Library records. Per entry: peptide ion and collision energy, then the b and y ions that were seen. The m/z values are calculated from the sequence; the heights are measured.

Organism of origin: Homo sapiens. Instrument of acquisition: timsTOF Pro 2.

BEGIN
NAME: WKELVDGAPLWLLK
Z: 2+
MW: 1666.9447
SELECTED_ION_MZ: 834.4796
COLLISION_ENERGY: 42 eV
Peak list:
315.182 / 46 = b2
373.281 / 51 = y3
444.224 / 40 = b3
557.308 / 65 = b4
559.360 / 39 = y4
656.377 / 34 = b5
769.497 / 82 = y6
771.404 / 66 = b6
828.425 / 74 = b7
840.534 / 64 = y7
897.556 / 44 = y8
899.462 / 8 = b8
1012.583 / 100 = y9
1109.599 / 25 = b10
1111.651 / 84 = y10
1224.735 / 86 = y11
1295.678 / 56 = b11
1353.778 / 37 = y12
1521.846 / 38 = b13
END

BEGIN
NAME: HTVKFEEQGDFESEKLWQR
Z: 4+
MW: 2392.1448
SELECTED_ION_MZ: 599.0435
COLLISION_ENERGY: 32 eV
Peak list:
473.759 / 100 = y7 2+
489.257 / 74 = y3
602.341 / 36 = y4
613.346 / 40 = b5
669.328 / 71 = y10 2+
724.328 / 82 = b12 2+
730.436 / 15 = y5
742.388 / 44 = b6
826.389 / 45 = y13 2+
871.431 / 31 = b7
946.510 / 42 = y7
1075.553 / 55 = y8
1663.724 / 32 = b14
END

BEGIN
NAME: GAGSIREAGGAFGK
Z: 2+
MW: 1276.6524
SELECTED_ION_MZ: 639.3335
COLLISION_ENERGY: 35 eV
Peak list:
351.203 / 90 = y3
422.240 / 100 = y4
736.362 / 21 = y8
742.384 / 61 = b8
799.406 / 66 = b9
856.427 / 71 = b10
892.464 / 49 = y9
927.464 / 54 = b11
1074.533 / 47 = b12
1092.580 / 25 = y11
1131.554 / 50 = b13
END

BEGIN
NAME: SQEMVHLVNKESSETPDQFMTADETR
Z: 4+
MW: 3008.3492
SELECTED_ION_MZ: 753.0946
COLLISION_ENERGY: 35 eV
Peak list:
276.167 / 38 = y2
345.140 / 39 = b3
405.209 / 18 = y3
412.184 / 23 = y7 2+
476.181 / 32 = b4
520.236 / 43 = y4
549.748 / 22 = y9 2+
575.249 / 30 = b5
591.273 / 83 = y5
655.788 / 32 = y11 2+
691.840 / 44 = b12 2+
692.321 / 100 = y6
706.312 / 20 = y12 2+
712.308 / 46 = b6
735.356 / 45 = b13 2+
799.878 / 33 = b14 2+
823.361 / 65 = y7
825.392 / 29 = b7
850.401 / 32 = b15 2+
898.928 / 39 = b16 2+
924.461 / 9 = b8
956.441 / 30 = b17 2+
970.430 / 22 = y8
1020.471 / 33 = b18 2+
1043.455 / 27 = y18 2+
1094.005 / 32 = b19 2+
1098.488 / 20 = y9
1159.525 / 28 = b20 2+
1310.568 / 9 = y11
END